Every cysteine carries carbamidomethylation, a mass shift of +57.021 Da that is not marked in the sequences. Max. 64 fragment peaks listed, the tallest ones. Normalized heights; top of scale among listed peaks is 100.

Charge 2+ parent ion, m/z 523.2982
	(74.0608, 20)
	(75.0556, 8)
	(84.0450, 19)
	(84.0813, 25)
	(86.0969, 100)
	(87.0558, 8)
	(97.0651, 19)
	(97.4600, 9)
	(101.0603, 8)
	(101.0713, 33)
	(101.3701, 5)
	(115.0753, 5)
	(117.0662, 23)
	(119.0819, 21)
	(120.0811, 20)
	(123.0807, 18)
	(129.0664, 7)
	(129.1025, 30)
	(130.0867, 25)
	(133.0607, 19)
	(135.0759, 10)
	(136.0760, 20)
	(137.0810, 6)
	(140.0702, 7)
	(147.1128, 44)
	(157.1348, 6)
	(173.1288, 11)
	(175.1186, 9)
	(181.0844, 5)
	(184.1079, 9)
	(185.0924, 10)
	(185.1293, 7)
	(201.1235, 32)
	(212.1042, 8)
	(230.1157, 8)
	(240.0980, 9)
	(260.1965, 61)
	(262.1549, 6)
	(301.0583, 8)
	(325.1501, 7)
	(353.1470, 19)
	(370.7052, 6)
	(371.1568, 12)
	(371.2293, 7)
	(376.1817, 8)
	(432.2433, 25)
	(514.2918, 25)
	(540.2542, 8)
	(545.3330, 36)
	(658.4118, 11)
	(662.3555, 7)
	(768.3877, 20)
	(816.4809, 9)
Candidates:
* QTSALLGDIK [99%]
Modified residues: none | Calculated mass: 1044.5815 Da | Error: +0.3 ppm | Explained intensity: 58% | Bonds covered: 6 of 9 | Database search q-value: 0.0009 | Source protein: Uncharacterized protein (CHLRE_12g510000v5, A0A2K3D2N5) | Residues: 370-379 | Protein's organism: Chlamydomonas reinhardtii | Measured neutral mass: 1044.582 Da | Stretches of unproven order: Q1-T2, S3-A4, G7-D8
Peak identities:
- 86.10: immonium L/I
- 260.20: y(2)
- 147.11: y(1)
- 545.33: y(5)
- 101.07: a(1)
- 129.10: y(1)-H2O
- 514.29: p-H2O²⁺
- 84.08: immonium K-NH3
- 130.09: y(1)-NH3
- 432.24: y(4)
- 768.39: b(8)-H2O
- 74.06: immonium T
- 84.05: immonium Q-NH3
- 371.16: b(4)-NH3
- 658.41: y(6)
- 816.48: y(8)
- 212.10: b(2)-H2O
- 230.12: b(2)
- 185.13: int. AL
- 157.13: int. AL-CO

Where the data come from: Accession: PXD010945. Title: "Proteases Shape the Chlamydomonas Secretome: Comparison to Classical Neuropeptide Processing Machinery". Sampled organism(s): Chlamydomonas reinhardtii. Sample details: material: soluble secretome of mating gametes; extract: SDS-PAGE gel slice, tryptic digest. Enzyme used for proteolysis: trypsin. MS/MS acquired on Orbitrap Fusion.